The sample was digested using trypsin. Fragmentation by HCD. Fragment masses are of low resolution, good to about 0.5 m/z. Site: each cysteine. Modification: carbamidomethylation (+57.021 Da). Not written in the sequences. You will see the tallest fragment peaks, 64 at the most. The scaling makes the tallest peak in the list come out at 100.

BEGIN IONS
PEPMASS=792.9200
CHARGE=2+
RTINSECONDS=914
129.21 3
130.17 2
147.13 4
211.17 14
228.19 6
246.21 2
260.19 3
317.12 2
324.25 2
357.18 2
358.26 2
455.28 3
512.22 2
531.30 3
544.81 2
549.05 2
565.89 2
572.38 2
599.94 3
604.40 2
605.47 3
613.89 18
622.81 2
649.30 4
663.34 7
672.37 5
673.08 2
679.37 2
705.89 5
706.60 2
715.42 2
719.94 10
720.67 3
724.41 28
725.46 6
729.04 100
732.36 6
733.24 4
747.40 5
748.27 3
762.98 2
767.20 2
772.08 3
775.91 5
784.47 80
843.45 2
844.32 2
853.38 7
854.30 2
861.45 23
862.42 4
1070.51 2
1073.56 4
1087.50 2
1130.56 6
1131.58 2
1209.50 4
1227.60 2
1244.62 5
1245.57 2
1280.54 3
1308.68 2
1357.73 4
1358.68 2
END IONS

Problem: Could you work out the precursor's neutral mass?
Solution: 1583.825 Da, obtained as 2 × (m/z − 1.00728).

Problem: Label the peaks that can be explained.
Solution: 147.13 -> y1 +K | 260.19 -> y2 +I | 572.38 -> y5 +GRV | 732.36 -> y6 +C | 861.45 -> y7 +E | 1073.56 -> y9 +PD | 1130.56 -> y10 +G | 1244.62 -> y11 +N | 1357.73 -> y12 +I | 679.37 -> y12^2+ | 228.19 -> b2 +AR | 455.28 -> b4 +IN | 724.41 -> b7 +GPD | 853.38 -> b8 +E | 1070.51 -> b10 +CG | 663.34 -> b12^2+ +RV | 719.94 -> b13^2+ +I | 129.21 -> y1-H2O | 843.45 -> y7-H2O | 1227.60 -> y11-NH3 | 211.17 -> b2-NH3 | 324.25 -> b3-NH3 | 1209.50 -> b11-NH3 | 613.89 -> b11^2+ or y11-H2O^2+ | 725.46 -> b7 isotope | 854.30 -> b8 isotope | 862.42 -> y7 isotope | 1131.58 -> y10 isotope | 1245.57 -> y11 isotope | 1358.68 -> y12 isotope

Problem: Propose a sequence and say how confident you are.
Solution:
1. ARINGPDECGRVIK	0.99

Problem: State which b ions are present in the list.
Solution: b2, b4, b7, b8, b10, b12 and b13.